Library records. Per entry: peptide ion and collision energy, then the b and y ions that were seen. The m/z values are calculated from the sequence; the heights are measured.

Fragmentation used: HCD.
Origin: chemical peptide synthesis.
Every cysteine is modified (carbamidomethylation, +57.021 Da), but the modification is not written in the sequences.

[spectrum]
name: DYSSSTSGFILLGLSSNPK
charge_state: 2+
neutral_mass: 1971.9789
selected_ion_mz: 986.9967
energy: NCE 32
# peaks
> 147.113 2700 <y1>
> 244.166 6699 <y2>
> 279.098 4700 <b2>
> 358.208 1400 <y3>
> 366.130 1600 <b3>
> 445.241 1600 <y4>
> 532.273 5000 <y5>
> 645.357 1600 <y6>
> 702.378 10000 <y7>
> 815.462 6299 <y8>
> 928.546 7900 <y9>
> 1041.630 4900 <y10>
> 1045.447 900 <b10>
> 1188.699 1100 <y11>
> 1245.720 5601 <y12>
> 1332.752 5200 <y13>
> 1433.800 2900 <y14>
> 1520.832 1600 <y15>

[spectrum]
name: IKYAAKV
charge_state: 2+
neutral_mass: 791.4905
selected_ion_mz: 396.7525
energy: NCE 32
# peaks
> 118.086 1600 <y1>
> 242.186 2000 <b2>
> 246.181 6602 <y2>
> 317.218 4700 <y3>
> 340.211 3601 <y6++>
> 388.255 3999 <y4>
> 405.250 1100 <b3>
> 476.287 300 <b4>
> 547.324 600 <b5>
> 551.319 10000 <y5>
> 675.419 200 <b6>
> 679.414 4099 <y6>

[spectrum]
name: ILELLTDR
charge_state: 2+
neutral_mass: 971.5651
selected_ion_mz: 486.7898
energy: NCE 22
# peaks
> 175.119 200 <y1>
> 227.175 5200 <b2>
> 290.146 300 <y2>
> 356.218 2000 <b3>
> 373.706 300 <y6++>
> 391.194 1600 <y3>
> 430.248 600 <y7++>
> 469.302 1000 <b4>
> 504.278 2400 <y4>
> 582.386 300 <b5>
> 617.362 2800 <y5>
> 746.404 10000 <y6>
> 859.488 1600 <y7>

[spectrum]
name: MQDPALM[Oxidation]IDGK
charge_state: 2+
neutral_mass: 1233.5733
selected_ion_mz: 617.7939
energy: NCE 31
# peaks
> 147.113 500 <y1>
> 204.134 1500 <y2>
> 260.106 4900 <b2>
> 319.161 1100 <y3>
> 375.133 4199 <b3>
> 430.731 2000 <y8++>
> 432.245 1300 <y4>
> 488.244 300 <y9++>
> 579.281 1899 <y5>
> 656.307 300 <b6>
> 692.365 1400 <y6>
> 763.402 1100 <y7>
> 860.455 10000 <y8>
> 975.482 5601 <y9>
> 1103.540 600 <y10>

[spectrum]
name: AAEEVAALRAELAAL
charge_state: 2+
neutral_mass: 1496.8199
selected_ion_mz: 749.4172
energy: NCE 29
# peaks
> 132.102 3201 <y1>
> 143.081 6499 <b2>
> 203.139 7100 <y2>
> 272.124 3899 <b3>
> 274.176 1700 <y3>
> 387.260 800 <y4>
> 401.167 6602 <b4>
> 456.251 1400 <b9++>
> 491.769 1100 <b10++>
> 500.235 4199 <b5>
> 556.291 5400 <b11++>
> 571.272 2500 <b6>
> 612.833 3999 <b12++>
> 642.309 1700 <b7>
> 648.351 1500 <b13++>
> 683.870 200 <b14++>
> 743.441 2900 <y7>
> 755.393 800 <b8>
> 856.525 2900 <y8>
> 911.495 2100 <b9>
> 927.562 4800 <y9>
> 982.532 1200 <b10>
> 998.599 10000 <y10>
> 1097.668 3101 <y11>
> 1111.574 6899 <b11>
> 1224.658 4399 <b12>
> 1226.710 1500 <y12>
> 1295.695 4600 <b13>
> 1355.753 300 <y13>
> 1366.733 1200 <b14>

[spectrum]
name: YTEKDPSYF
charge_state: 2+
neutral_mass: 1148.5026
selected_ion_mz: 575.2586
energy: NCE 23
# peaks
> 166.086 10000 <y1>
> 265.118 4119 <b2>
> 329.150 4587 <y2>
> 394.161 235 <b3>
> 411.187 588 <b7++>
> 492.719 2825 <b8++>
> 493.727 588 <y8++>
> 513.234 1177 <y4>
> 522.256 353 <b4>
> 628.261 471 <y5>
> 637.283 1412 <b5>
> 734.336 235 <b6>
> 756.356 1412 <y6>
> 821.368 7412 <b7>
> 885.399 7178 <y7>
> 984.431 9648 <b8>
> 986.447 2471 <y8>

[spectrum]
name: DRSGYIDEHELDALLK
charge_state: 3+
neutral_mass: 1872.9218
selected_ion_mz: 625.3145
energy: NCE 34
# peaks
> 147.113 9473 <y1>
> 260.197 4841 <y2>
> 272.135 421 <b2>
> 359.167 105 <b3>
> 373.281 526 <y3>
> 404.185 211 <b7++>
> 416.189 211 <b4>
> 444.318 1578 <y4>
> 469.769 2947 <y8++>
> 534.290 1578 <y9++>
> 537.236 3157 <b9++>
> 559.345 737 <y5>
> 579.252 1790 <b5>
> 591.804 316 <y10++>
> 601.757 5474 <b10++>
> 648.346 211 <y11++>
> 658.299 2106 <b11++>
> 672.429 1368 <y6>
> 692.336 1053 <b6>
> 715.813 10000 <b12++>
> 751.331 8213 <b13++>
> 801.472 2000 <y7>
> 801.904 316 <y14++>
> 807.363 4421 <b7>
> 807.873 1473 <b14++>
> 864.415 211 <b15++>
> 936.406 2106 <b8>
> 1073.465 211 <b9>

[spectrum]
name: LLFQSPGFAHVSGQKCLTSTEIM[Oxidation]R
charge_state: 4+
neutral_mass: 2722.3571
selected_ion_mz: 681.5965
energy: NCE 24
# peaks
> 227.175 7500 <b2>
> 374.244 938 <b3>
> 502.302 625 <b4>
> 588.291 312 <y15+++>
> 589.334 312 <b5>
> 624.326 312 <b17+++>
> 627.813 625 <y10++>
> 660.992 312 <y17+++>
> 665.329 312 <y5>
> 680.000 625 <y18+++>
> 712.351 5312 <y19+++>
> 720.353 938 <y12++>
> 720.702 312 <b20+++>
> 741.361 9375 <y20+++>
> 752.361 938 <y6>
> 763.869 1250 <y13++>
> 784.047 3125 <y21+++>
> 813.403 938 <y14++>
> 833.070 10000 <y22+++>
> 853.408 938 <y7>
> 881.932 625 <y15++>
> 917.451 625 <y16++>
> 966.492 625 <y8>
> 1019.496 625 <y18++>
> 1068.022 1875 <y19++>
> 1111.538 1875 <y20++>

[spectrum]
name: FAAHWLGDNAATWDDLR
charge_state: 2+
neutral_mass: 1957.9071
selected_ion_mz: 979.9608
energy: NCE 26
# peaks
> 288.203 6665 <y2>
> 403.230 1666 <y3>
> 427.209 6665 <b4>
> 613.288 6665 <b5>
> 704.336 1666 <y5>
> 726.372 8335 <b6>
> 805.384 1666 <y6>
> 835.390 8335 <y14++>
> 870.908 5000 <y15++>
> 898.421 3333 <b8>
> 947.458 1666 <y8>
> 1061.501 3333 <y9>
> 1233.549 10000 <y11>
> 1346.634 6665 <y12>
> 1532.713 5000 <y13>

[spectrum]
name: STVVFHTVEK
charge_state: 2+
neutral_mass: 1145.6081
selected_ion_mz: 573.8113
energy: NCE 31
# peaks
> 147.113 1899 <y1>
> 189.087 3899 <b2>
> 276.155 1100 <y2>
> 288.155 3000 <b3>
> 307.169 300 <y5++>
> 375.224 800 <y3>
> 380.703 1200 <y6++>
> 387.224 1300 <b4>
> 430.237 2000 <y7++>
> 476.271 2800 <y4>
> 479.771 3301 <y8++>
> 530.295 900 <y9++>
> 534.292 200 <b5>
> 613.330 4199 <y5>
> 671.351 400 <b6>
> 760.399 10000 <y6>
> 772.399 500 <b7>
> 859.467 8501 <y7>
> 871.467 400 <b8>
> 958.536 4099 <y8>
> 1000.510 700 <b9>
> 1059.583 100 <y9>

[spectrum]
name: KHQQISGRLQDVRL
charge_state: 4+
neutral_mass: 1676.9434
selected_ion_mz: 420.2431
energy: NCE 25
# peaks
> 261.643 540 <b4++>
> 318.185 540 <b5++>
> 387.271 1351 <y3>
> 431.234 540 <b11+++>
> 478.785 1351 <y8++>
> 522.301 10000 <y9++>
> 578.844 1621 <y10++>